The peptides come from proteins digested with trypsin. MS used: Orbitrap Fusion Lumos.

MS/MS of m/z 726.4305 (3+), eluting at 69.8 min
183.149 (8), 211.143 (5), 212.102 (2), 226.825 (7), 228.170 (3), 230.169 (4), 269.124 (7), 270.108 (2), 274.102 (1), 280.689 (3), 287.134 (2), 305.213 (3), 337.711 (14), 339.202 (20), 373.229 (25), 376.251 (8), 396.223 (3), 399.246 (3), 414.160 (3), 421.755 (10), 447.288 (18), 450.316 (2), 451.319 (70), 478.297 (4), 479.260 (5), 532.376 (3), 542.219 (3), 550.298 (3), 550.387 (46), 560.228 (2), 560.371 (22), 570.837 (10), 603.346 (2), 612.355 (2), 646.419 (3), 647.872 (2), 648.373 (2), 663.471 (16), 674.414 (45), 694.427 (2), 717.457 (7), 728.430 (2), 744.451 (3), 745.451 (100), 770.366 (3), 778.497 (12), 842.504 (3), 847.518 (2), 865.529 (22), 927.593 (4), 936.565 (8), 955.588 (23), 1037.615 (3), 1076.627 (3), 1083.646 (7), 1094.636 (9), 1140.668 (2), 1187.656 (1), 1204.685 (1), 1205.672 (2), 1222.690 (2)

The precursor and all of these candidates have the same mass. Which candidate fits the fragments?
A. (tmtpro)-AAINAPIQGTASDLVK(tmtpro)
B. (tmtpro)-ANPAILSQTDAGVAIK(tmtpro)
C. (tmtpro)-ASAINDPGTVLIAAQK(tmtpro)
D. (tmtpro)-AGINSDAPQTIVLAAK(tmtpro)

(tmtpro)-AAINAPIQGTASDLVK(tmtpro), option A.

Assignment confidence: 0.99
What each peak is: 745.451: b5; 451.319: y1; 550.387: y2; 674.414: b4; 955.588: b7; 560.371: b3; 865.529: y5; 339.202: internal-PIQ; 447.288: b2; 663.471: y3; 778.497: y4; 1094.636: y8; 183.149: internal-PI-CO; 936.565: y6; 376.251: b1; 717.457: a5; 269.124: internal-QGT-H2O; 1083.646: b8; 211.143: internal-PI; 927.593: a7; 305.213: intact tag; 842.504: b6; 396.223: internal-INAP; 1076.627: y8-H2O; 532.376: a3; 1037.615: y7; 646.419: a4; 728.430: b5-NH3; 1205.672: y9-NH3; 1140.668: b9; 287.134: internal-QGT; 847.518: y5-H2O; 1222.690: y9; 274.102: internal-ASD; 1204.685: y9-H2O